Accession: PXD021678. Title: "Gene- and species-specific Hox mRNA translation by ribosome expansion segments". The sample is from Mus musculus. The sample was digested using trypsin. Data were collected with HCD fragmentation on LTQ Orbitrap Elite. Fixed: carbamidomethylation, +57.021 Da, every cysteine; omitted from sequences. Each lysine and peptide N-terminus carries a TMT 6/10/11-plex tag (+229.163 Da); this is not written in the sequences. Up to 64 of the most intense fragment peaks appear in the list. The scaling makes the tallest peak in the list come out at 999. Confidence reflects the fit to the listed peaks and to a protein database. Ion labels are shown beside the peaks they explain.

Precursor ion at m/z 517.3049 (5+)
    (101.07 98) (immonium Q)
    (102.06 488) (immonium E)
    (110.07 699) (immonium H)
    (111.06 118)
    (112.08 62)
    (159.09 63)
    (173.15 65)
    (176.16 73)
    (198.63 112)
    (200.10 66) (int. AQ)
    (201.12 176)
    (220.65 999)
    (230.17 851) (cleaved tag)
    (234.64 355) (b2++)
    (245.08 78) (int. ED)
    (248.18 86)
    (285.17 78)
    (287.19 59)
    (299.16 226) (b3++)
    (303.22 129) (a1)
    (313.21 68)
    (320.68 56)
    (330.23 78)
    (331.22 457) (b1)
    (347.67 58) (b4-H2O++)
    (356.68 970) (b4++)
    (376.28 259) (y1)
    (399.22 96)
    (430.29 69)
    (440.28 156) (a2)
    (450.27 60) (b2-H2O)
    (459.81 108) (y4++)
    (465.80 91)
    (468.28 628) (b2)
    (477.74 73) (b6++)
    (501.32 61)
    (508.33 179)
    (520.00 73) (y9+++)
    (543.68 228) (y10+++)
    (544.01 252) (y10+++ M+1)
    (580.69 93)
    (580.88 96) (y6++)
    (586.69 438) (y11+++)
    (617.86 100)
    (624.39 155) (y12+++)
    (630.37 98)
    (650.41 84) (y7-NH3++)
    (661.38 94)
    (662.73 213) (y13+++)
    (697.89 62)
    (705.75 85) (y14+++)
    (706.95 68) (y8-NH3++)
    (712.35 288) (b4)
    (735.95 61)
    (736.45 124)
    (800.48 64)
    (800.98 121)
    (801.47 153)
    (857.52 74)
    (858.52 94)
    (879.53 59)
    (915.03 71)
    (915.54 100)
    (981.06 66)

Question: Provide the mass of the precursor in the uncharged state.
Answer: The neutral mass is 2581.488 Da, from (m/z − 1.00728) × 5.

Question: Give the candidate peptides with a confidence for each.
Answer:
1. THEDIEAQIREIQGKK (0.99)

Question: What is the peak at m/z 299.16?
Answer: The peak at m/z 299.16 belongs to b3++, i.e. the first 3 residues (THE), charge 2+.